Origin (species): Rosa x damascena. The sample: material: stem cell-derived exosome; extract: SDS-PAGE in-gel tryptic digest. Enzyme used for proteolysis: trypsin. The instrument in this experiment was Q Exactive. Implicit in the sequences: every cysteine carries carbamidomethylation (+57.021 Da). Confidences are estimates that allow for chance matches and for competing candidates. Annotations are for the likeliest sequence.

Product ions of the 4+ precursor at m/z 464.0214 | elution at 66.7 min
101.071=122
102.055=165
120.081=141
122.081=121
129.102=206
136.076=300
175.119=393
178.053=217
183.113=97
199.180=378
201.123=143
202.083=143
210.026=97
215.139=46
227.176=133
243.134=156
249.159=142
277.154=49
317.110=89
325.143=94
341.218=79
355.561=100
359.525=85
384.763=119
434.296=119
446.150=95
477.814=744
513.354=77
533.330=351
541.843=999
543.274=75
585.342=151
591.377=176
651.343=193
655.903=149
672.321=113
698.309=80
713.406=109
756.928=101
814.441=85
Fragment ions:
y1 +R 175.12
y4 +PIK 513.35
y6 2+ +VR 384.76
y7 2+ +V 434.30
y8 2+ +S 477.81
y9 2+ +Q 541.84
y10 2+ +V 591.38
y11 2+ +E 655.90
y12 2+ +D 713.41
y13 2+ +S 756.93
b2 +II 227.18
b3 +N 341.22
b5 +SD 543.27
b6 +E 672.32
y9-NH3 2+ 533.33
a2 199.18
int(NS) 202.08
int(NSD) 317.11
int(NSDE) 446.15
immonium Q 101.07
immonium E 102.06
Call: IINSDEVQSVVRPIKR
Match confidence: almost certain, 99%
Modifications: none
Elemental formula: C80H141N25O25
Theoretical neutral mass: 1852.0530 Da
Backbone bonds with an ion: 11 of 15
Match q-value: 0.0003
Stretches of unproven order: V11-R12, P13-K15